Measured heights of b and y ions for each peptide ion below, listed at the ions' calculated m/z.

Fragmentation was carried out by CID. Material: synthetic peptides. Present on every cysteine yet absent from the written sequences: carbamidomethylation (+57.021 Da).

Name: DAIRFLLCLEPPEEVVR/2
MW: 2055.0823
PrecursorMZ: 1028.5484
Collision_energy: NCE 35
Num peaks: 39
300.155 1 b3
373.256 30 y3
456.257 21 b4
495.266 2 b8²⁺
502.298 72 y4
534.290 5 y9²⁺
603.325 9 b5
614.306 3 y10²⁺
616.329 3 b10²⁺
631.341 7 y5
713.382 8 b12²⁺
716.409 15 b6
727.390 5 y12²⁺
728.394 21 y6
800.924 5 y13²⁺
825.446 734 y7
829.493 31 b7
842.424 16 b14²⁺
878.974 19 y14²⁺
891.958 7 b15²⁺
935.516 55 y15²⁺
941.493 14 b16²⁺
954.489 52 y8
971.035 999 y16²⁺
989.524 36 b8
1067.573 40 y9
1102.608 58 b9
1227.604 58 y10
1231.650 566 b10
1328.703 17 b11
1340.688 45 y11
1425.756 3 b12
1453.772 34 y12
1554.798 68 b13
1600.840 48 y13
1683.841 38 b14
1756.941 1 y14
1782.909 7 b15
1881.978 39 b16

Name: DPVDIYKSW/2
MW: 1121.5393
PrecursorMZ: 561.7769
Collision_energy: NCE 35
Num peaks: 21
205.097 100 y1
213.087 82 b2
292.129 272 y2
292.147 272 y4²⁺
312.155 370 b3
348.689 13 y5²⁺
406.203 5 y6²⁺
416.216 3 b7²⁺
420.224 200 y3
427.182 454 b4
455.737 115 y7²⁺
504.263 204 y8²⁺
540.266 536 b5
583.287 669 y4
696.372 443 y5
703.330 241 b6
811.398 999 y6
831.425 149 b7
910.467 169 y7
918.457 188 b8
1007.520 2 y8

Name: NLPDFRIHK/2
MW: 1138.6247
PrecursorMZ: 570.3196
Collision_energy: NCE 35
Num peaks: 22
228.134 72 b2
277.182 1 y4²⁺
284.172 9 y2
325.187 9 b3
350.716 59 y5²⁺
372.195 1 b6²⁺
397.256 6 y3
408.230 2 y6²⁺
428.737 1 b7²⁺
440.214 16 b4
456.756 999 y7²⁺
497.267 50 b8²⁺
513.298 49 y8²⁺
553.357 49 y4
587.282 3 b5
700.425 118 y5
743.383 12 b6
815.452 23 y6
856.468 31 b7
912.505 471 y7
993.526 79 b8
1025.589 1 y8